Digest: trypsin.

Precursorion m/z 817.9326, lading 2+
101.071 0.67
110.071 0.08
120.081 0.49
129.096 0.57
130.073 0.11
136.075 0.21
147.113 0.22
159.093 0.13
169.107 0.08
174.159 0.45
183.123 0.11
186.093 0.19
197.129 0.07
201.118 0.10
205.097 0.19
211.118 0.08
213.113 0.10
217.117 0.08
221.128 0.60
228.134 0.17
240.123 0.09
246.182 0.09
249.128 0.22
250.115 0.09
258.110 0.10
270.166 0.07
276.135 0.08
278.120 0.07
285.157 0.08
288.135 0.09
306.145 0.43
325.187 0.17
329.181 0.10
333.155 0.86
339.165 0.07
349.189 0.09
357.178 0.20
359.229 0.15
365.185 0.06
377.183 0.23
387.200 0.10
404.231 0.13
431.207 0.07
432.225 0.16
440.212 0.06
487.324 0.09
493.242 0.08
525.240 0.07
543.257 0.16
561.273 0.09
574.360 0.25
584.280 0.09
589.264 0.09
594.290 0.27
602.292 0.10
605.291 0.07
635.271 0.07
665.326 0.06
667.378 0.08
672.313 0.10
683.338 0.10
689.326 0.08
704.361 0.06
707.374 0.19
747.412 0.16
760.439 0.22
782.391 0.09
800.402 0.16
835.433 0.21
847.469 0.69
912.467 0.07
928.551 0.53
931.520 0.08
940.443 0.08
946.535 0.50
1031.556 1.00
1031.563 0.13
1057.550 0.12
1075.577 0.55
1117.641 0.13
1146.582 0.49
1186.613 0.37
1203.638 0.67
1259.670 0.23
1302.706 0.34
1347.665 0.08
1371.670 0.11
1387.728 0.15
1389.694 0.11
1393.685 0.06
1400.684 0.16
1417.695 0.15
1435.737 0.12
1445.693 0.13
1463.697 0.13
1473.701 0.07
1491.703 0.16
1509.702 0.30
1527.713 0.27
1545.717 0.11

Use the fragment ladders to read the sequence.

In neutral form, the 2+ precursor at m/z 817.9326 has a mass of 1633.851 Da.

With water plus a proton (19.018) as the starting point, the y ladder from the C-terminus reads:
y1 147.113: +128.095 = K
y2 246.182: +99.069 = V
y4 487.324: +241.142 = a gap (could be L/I + Q, in either order)
y5 574.360: +87.036 = S
y6 760.439: +186.079 = W
y7 847.469: +87.030 = S
y8 946.535: +99.066 = V
y9 1075.577: +129.042 = E
y10 1203.638: +128.061 = Q
y11 1302.706: +99.068 = V
Between the last y ion and the whole peptide (MH+): 332.15 = a stretch of undetermined residues

b ions: N-terminus first, starting mass one proton (1.007):
b2 205.097: +204.090 = a gap (could be F + G, in either order)
b3 333.155: +128.058 = Q
b4 432.225: +99.070 = V
b6 689.326: +257.101 = a gap (could be A + W, or E + Q, in either order)
b 1389.694: +700.368 = a stretch of undetermined residues
Beyond the last b ion, up to the whole peptide (MH+, less water): 227.15 = a gap (could be A + R, or K + V, in either order)

That gives (204.090 Da)QVQEVSWS(241.142 Da)VK; these steps do not settle the rest.

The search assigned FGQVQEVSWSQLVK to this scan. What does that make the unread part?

204.090 = FG (calculated 204.090)
241.142 = QL (calculated 241.143)
Peptide mass: 1633.846 Da (calculated).

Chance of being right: 99%
Fragment annotation: 333.155 -> b3, 847.469 -> y7, 1203.638 -> y10, 101.071 -> imm Q, 1075.577 -> y9, 946.535 -> y8, 120.081 -> imm F, 1186.613 -> y10-NH3, 1302.706 -> y11, 574.360 -> y5, 147.113 -> y1, 760.439 -> y6, 357.178 -> int VQE, 205.097 -> b2, 707.374 -> y12-NH3++, 543.257 -> b5-NH3, 432.225 -> b4, 159.093 -> imm W, 404.231 -> a4, 1389.694 -> b12, 1371.670 -> b12-H2O, 329.181 -> int SQL, 246.182 -> y2, 487.324 -> y4, 285.157 -> int GQV, 689.326 -> b6, 339.165 -> int VQE-H2O